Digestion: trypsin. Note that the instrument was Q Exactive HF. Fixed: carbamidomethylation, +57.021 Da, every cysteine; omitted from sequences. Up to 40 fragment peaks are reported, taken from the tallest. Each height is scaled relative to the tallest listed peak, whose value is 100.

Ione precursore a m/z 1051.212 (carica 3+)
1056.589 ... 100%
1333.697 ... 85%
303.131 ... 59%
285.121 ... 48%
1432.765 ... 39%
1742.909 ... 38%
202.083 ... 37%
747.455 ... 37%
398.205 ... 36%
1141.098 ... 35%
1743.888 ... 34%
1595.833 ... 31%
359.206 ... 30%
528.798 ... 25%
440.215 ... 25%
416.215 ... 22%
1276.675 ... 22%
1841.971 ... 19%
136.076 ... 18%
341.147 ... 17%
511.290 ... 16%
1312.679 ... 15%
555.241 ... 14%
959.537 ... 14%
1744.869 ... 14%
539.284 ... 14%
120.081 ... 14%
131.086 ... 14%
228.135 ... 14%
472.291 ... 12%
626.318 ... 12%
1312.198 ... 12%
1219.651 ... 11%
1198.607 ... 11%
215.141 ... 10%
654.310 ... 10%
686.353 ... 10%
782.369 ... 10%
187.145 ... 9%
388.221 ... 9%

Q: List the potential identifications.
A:
1. SNTLLNLDPENVVFYVGGYPPDFKLPSR: 0.99

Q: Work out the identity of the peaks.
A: y3 359.206 | y4 472.291 | y6 747.455 | y8 959.537 | y9 1056.589 | y9^2 528.798 | y10 1219.651 | y11 1276.675 | y12 1333.697 | y13 1432.765 | y14 1595.833 | y15 1742.909 | y16 1841.971 | y20^2 1141.098 | y21^2 1198.607 | b2 202.083 | b3 303.131 | b4 416.215 | y4-NH3^2 228.135 | b3-H2O 285.121 | b4-H2O 398.205 | b5-H2O 511.290 | b6-NH3 626.318 | a4 388.221 | int(TL-CO) 187.145 | int(TL) 215.141 | int(PEN) 341.147 | int(NLDP) 440.215 | int(PENVV) 539.284 | int(PENVVF) 686.353 | imm F 120.081 | imm Y 136.076

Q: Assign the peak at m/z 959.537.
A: Peak at m/z 959.537, assigned y8: the last 8 residues (PDFKLPSR), charge 1+.

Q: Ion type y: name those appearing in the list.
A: y3, y4, y6, y8, y9, y10, y11, y12, y13, y14, y15, y16, y20 and y21.

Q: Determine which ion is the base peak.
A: The identity of the m/z 1056.589 peak is y9: the last 9 residues (PPDFKLPSR), charge 1+.

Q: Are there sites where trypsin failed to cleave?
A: Missed cleavage count: 1; located after K24.